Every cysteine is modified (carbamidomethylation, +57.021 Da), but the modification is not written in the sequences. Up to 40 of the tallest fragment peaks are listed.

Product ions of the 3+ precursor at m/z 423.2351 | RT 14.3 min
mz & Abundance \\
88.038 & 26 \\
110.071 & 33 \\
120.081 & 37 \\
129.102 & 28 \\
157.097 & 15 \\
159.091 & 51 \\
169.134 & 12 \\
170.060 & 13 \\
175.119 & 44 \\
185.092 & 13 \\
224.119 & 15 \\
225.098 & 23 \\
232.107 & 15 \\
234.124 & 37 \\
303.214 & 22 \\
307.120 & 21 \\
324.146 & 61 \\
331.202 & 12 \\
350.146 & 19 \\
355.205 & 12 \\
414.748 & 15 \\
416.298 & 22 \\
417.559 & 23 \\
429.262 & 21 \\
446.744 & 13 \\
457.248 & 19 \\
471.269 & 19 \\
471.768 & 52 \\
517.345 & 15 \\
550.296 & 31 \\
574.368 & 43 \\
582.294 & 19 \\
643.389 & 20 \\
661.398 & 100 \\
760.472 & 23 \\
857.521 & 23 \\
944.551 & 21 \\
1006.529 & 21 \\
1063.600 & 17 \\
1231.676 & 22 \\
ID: WHSPVSGTIKR 99%
PTMs: none
Chemical formula: C57H90N18O15
Calculated mass: 1266.6833 Da
Precursor mass error: +0.1 ppm
Bonds covered: 9 of 10
Assignments: [(175.119, "y(1)"), (303.214, "y(2)"), (416.298, "y(3)"), (517.345, "y(4)"), (574.368, "y(5)"), (661.398, "y(6)"), (331.202, "y(6)^2"), (760.472, "y(7)"), (857.521, "y(8)"), (429.262, "y(8)^2"), (944.551, "y(9)"), (324.146, "b(2)"), (643.389, "y(6)-H2O"), (1063.600, "y(10)-H2O"), (417.559, "precursor-NH3^3"), (157.097, "internal-SP-CO"), (185.092, "internal-SP"), (225.098, "internal-HS"), (110.071, "imm(H)"), (159.091, "imm(W)")]

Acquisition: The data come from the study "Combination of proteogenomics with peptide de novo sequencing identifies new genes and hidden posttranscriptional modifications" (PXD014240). Sample species: Sordaria macrospora. Sample conditions: strain: R19027 (wild type); genotype: wild type; genome: PRJNA391581; material: mycelium; time: 7 days; medium: BMM liquid medium; method: trypsin digestion, pH 8. Protein digestion was performed with trypsin.